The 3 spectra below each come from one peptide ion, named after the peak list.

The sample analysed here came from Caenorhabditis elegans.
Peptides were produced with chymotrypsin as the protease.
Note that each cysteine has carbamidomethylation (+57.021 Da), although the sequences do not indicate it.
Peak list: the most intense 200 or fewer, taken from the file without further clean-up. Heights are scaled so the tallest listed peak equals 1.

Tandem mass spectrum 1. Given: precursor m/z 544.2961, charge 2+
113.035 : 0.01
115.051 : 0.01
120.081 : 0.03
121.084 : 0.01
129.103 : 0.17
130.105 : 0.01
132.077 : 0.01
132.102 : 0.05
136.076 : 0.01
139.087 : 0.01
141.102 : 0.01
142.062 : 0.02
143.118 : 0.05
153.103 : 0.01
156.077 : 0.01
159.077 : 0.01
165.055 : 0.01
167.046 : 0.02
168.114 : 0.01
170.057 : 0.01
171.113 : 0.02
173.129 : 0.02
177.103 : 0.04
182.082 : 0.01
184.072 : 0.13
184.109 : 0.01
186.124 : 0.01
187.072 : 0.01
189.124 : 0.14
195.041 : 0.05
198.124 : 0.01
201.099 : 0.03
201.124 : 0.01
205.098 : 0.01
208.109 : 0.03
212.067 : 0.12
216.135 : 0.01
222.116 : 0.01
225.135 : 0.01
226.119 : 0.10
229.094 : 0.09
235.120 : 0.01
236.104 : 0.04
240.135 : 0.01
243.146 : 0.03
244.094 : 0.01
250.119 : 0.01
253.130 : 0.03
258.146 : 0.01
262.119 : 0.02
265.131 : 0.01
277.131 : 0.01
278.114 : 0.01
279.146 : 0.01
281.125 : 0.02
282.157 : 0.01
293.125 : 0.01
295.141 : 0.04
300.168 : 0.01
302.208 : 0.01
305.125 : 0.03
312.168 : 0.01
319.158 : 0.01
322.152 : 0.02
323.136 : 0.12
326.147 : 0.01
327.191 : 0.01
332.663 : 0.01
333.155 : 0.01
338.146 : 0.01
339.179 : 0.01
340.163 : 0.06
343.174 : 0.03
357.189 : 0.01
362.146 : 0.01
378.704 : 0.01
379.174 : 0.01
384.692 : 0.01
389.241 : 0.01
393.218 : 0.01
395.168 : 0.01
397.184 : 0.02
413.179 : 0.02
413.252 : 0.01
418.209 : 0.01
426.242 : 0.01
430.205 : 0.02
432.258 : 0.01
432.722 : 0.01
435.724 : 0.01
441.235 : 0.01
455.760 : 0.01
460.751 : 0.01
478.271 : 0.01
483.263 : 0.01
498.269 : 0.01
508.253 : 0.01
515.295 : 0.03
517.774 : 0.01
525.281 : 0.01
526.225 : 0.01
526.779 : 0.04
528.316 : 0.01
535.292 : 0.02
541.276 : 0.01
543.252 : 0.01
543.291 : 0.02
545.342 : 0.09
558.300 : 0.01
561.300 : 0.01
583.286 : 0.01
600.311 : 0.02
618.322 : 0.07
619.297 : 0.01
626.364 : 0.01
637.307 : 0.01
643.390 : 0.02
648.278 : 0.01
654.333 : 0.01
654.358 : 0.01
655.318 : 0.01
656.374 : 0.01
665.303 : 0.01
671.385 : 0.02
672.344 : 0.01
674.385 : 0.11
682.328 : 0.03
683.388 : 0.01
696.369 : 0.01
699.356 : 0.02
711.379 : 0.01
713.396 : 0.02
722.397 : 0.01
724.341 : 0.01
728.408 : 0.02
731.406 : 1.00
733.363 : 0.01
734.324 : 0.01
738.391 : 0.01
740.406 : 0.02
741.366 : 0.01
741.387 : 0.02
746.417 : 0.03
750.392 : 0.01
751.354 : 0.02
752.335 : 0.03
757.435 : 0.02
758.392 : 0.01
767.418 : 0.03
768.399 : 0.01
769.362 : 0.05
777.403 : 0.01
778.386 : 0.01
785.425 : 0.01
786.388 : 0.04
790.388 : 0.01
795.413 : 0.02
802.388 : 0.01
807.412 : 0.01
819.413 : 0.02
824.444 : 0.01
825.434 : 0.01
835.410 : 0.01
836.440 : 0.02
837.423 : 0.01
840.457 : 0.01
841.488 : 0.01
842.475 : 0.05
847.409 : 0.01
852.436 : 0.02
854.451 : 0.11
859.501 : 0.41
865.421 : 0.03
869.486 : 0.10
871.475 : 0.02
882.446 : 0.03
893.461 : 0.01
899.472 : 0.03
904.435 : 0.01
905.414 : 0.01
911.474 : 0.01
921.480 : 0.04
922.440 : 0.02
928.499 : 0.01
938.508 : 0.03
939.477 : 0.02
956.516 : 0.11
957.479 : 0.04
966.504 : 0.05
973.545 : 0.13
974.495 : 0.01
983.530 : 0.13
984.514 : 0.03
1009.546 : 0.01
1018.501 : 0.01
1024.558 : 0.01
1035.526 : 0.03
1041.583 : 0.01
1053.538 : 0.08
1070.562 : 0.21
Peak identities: 132.102 is y_1, 189.124 is y_2, 302.208 is y_3, 389.241 is y_4, 674.385 is y_6, 731.406 is y_7, 859.501 is y_8, 973.545 is y_9, 229.094 is b_2, 357.189 is b_3, 699.356 is b_6, 786.388 is b_7, 899.472 is b_8, 171.113 is y_2-H2O, 528.316 is y_5-NH3, 656.374 is y_6-H2O, 713.396 is y_7-H2O, 841.488 is y_8-H2O, 842.475 is y_8-NH3, 956.516 is y_9-NH3, 478.271 is y_9-H2O++, 212.067 is b_2-NH3, 339.179 is b_3-H2O, 340.163 is b_3-NH3, 397.184 is b_4-NH3, 526.225 is b_5-NH3, 682.328 is b_6-NH3, 769.362 is b_7-NH3, 384.692 is b_7-H2O++, 882.446 is b_8-NH3, 441.235 is b_8-H2O++, 201.099 is a_2, 758.392 is a_7, 871.475 is a_8, 535.292 is precursor-H2O++, 159.077 is int. GE-CO, 173.129 is int. SI-CO, 186.124 is int. KG, 187.072 is int. GE, 201.124 is int. SI, 240.135 is int. SIG-H2O, 243.146 is int. NK, 258.146 is int. SIG, 300.168 is int. NKG, 343.174 is int. GER, 430.205 is int. GERS
Shortlist:
* NNKGERSIGL - 99%

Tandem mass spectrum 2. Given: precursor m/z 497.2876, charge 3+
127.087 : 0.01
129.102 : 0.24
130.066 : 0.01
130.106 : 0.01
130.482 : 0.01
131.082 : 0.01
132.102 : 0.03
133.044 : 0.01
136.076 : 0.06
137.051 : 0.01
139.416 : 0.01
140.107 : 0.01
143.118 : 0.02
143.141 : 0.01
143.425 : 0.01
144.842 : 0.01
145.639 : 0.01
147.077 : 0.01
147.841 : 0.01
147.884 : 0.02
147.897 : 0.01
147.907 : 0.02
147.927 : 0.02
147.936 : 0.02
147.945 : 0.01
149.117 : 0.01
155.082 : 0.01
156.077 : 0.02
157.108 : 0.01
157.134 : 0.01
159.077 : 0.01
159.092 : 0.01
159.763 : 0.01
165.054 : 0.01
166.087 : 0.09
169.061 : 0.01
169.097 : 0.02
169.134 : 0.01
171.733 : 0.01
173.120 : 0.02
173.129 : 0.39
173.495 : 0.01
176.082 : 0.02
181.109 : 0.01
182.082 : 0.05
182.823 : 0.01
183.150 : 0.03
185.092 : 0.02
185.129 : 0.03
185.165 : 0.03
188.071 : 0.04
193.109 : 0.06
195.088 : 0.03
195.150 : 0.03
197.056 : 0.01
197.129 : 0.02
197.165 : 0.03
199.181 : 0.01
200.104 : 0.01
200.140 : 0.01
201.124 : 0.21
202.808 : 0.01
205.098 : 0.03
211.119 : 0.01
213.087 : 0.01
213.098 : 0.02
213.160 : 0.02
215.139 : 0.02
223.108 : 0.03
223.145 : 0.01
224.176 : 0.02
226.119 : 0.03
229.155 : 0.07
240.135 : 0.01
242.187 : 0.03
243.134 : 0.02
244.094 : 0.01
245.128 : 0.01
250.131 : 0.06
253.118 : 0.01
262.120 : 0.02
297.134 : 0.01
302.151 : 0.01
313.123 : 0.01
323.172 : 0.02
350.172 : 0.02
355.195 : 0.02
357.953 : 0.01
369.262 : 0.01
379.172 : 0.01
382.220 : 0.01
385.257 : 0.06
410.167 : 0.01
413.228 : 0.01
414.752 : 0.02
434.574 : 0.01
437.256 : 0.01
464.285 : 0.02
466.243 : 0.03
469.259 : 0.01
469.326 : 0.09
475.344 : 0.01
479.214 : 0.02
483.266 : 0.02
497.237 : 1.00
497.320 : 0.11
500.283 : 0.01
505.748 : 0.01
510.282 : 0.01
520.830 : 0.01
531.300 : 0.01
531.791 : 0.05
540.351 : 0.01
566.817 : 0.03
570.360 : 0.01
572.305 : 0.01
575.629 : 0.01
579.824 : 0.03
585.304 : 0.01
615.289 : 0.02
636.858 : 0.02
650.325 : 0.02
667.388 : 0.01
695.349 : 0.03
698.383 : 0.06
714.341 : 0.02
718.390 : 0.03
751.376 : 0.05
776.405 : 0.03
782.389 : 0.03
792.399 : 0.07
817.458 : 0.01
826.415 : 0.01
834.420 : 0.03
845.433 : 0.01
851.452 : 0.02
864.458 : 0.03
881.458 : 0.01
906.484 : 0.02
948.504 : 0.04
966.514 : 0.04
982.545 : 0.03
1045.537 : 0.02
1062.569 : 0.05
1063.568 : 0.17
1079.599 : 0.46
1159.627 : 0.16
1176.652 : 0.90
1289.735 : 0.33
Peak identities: 132.102 is y_1, 229.155 is y_2, 385.257 is y_3, 500.283 is y_4, 698.383 is y_6, 982.545 is y_8, 1079.599 is y_9, 1176.652 is y_10, 1289.735 is y_11, 201.124 is b_2, 1062.569 is y_9-NH3, 531.300 is y_9-H2O++, 531.791 is y_9-NH3++, 1159.627 is y_10-NH3, 579.824 is y_10-H2O++, 636.858 is y_11-NH3++, 173.129 is a_2, 226.119 is int. PQ, 323.172 is int. PPQ, 382.220 is int. PQR, 483.266 is int. QRPT, 695.349 is int. PQRPTD
Shortlist:
* SIIPPQRPTDRPL - 99%

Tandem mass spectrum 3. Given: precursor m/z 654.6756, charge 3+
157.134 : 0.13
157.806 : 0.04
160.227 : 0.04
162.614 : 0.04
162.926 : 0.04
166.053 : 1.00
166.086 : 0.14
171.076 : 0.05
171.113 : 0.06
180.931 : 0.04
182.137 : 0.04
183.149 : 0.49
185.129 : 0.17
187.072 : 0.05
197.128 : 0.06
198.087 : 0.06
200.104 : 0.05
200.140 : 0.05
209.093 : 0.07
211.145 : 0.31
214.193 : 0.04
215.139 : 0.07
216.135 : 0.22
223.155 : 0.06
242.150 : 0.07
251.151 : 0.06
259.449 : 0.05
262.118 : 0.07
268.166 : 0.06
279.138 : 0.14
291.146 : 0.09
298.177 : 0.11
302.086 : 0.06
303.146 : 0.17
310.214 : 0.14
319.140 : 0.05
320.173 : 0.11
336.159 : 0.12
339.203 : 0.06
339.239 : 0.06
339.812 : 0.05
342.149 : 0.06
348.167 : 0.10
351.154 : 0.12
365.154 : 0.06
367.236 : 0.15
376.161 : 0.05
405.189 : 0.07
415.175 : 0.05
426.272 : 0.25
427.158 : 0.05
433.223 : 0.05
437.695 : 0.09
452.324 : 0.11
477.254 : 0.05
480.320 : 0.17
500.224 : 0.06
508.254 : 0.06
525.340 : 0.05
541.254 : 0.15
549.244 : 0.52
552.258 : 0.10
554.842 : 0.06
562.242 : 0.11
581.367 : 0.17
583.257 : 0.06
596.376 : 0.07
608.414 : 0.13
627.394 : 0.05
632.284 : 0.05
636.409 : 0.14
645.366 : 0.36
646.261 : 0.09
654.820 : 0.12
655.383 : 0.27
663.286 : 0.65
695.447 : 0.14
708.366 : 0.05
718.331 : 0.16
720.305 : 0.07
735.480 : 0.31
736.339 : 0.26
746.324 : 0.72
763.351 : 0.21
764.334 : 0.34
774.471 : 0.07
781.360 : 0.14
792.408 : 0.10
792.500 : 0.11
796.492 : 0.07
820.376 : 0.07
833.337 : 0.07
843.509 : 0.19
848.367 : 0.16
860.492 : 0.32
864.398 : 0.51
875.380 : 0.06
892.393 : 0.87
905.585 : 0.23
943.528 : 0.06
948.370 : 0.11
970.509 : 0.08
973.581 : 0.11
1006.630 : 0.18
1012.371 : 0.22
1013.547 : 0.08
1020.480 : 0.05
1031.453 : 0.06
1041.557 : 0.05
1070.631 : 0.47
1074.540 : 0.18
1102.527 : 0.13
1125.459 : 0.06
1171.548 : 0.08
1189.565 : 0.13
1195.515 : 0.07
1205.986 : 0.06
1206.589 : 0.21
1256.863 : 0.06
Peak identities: 166.053 is y_1, 279.138 is y_2, 336.159 is y_3, 645.366 is y_6, 860.492 is y_8, 973.581 is y_9, 1070.631 is y_10, 320.173 is b_2, 549.244 is b_5, 663.286 is b_6, 764.334 is b_7, 892.393 is b_8, 1102.527 is b_10, 1189.565 is b_11, 215.139 is y_2-CH4SO, 581.367 is y_6-CH4SO, 796.492 is y_8-CH4SO, 1006.630 is y_10-CH4SO, 303.146 is b_2-NH3, 646.261 is b_6-NH3, 746.324 is b_7-H2O, 437.695 is b_8-H2O++, 1171.548 is b_11-H2O, 736.339 is a_7, 864.398 is a_8, 1074.540 is a_10, 171.113 is int. GL, 183.149 is int. PI-CO, 211.145 is int. PI, 216.135 is int. SK, 298.177 is int. PIS, 310.214 is int. PIV, 339.203 is int. QPI, 339.239 is int. KPI, 367.236 is int. PIVG, 426.272 is int. PISK, 480.320 is int. PIVGL, 636.409 is int. PISKPI
Shortlist:
* YRGGDNTQPISKPIVGLM(ox) - 99%